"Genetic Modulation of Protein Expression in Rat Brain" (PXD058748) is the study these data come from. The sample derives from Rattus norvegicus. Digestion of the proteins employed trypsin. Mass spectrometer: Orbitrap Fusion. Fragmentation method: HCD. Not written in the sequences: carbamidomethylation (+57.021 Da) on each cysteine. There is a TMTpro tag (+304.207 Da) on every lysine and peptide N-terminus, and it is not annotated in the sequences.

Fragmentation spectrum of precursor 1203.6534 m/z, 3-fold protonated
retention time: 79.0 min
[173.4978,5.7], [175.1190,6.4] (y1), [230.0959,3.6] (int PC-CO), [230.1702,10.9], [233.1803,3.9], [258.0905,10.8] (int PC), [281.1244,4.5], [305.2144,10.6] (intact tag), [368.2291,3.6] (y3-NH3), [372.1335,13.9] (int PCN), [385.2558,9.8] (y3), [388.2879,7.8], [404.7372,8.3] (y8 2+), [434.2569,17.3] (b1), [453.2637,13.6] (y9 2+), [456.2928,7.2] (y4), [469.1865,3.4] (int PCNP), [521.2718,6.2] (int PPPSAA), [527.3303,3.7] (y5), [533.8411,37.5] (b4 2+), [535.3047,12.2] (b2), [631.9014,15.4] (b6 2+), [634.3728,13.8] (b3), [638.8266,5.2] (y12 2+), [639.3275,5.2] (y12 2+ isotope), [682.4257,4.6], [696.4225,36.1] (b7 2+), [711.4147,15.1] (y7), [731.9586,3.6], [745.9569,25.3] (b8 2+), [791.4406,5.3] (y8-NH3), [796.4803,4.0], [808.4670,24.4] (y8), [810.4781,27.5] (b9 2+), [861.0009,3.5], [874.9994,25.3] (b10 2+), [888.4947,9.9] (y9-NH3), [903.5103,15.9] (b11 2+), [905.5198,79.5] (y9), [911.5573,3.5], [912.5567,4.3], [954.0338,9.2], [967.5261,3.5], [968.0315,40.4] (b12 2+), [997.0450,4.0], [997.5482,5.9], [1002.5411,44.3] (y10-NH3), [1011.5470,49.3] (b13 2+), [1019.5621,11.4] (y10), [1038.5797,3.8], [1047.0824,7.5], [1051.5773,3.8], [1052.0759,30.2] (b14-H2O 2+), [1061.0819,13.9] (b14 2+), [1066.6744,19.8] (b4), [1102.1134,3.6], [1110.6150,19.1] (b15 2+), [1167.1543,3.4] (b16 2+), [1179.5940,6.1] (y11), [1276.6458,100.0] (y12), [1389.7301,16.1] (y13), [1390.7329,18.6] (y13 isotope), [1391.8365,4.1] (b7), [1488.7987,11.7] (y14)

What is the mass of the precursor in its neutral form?
From (m/z − 1.00728) × 3 we get 3607.938 Da.

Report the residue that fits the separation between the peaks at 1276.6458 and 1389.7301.
The gap amounts to 113.0843; the matching residue is leucine or isoleucine (L/I) at residue mass 113.0841.

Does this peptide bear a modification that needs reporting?
No modifications to list.

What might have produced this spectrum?
ETVKPVEVEEGESVVLPCNPPPSAAPLR - near certain, 99%

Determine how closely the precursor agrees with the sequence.
Compared with the calculated m/z (1203.6545), the error amounts to -0.9 ppm.

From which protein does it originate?
Neural cell adhesion molecule L1 (L1cam, Q05695), residues 140 to 167; the same sequence is also encoded elsewhere (other genes: 1).

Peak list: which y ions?
y1, y3, y4, y5, y7, y8, y9, y10, y11, y12, y13 and y14.